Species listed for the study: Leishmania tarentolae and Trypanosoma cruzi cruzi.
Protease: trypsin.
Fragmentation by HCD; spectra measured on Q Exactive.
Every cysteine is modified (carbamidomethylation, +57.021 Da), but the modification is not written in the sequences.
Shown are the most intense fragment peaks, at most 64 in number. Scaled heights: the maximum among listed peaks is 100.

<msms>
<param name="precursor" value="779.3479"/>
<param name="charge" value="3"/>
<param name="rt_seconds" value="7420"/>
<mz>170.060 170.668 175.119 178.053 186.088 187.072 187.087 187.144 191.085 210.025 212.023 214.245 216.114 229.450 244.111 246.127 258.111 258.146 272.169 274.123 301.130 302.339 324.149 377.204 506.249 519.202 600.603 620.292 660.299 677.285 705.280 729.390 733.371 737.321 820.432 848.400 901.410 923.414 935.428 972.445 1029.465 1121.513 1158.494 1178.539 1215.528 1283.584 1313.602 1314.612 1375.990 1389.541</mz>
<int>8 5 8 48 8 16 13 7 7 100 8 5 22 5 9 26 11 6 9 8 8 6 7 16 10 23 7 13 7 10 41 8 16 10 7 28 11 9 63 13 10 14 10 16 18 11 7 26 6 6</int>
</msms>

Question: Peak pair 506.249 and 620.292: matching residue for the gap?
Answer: The residue matching the gap of 114.043 is asparagine (N), residue mass 114.043.

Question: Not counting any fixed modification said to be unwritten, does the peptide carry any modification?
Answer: No, none to report.

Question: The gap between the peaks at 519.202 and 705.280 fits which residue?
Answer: The observed gap, 186.078, agrees with the residue mass of tryptophan (W), 186.079.

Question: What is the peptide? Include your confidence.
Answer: SMYHWPVAGEGWSDLNETEK
Reliability: firm, 99%
Next best: none close

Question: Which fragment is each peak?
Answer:
377.204  y3
506.249  y4
620.292  y5
733.371  y6
848.400  y7
935.428  y8
1121.513  y9
1178.539  y10
519.202  b4
705.280  b5
901.410  b7
972.445  b8
1029.465  b9
1158.494  b10
1215.528  b11
258.146  y2-H2O
191.085  a2
677.285  a5
187.072  int GE
216.114  int GW-CO
244.111  int GW
258.111  int AGE
301.130  int YH
324.149  int HW

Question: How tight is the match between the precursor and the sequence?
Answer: Referenced to the computed m/z of 779.3478, the error is +0.1 ppm.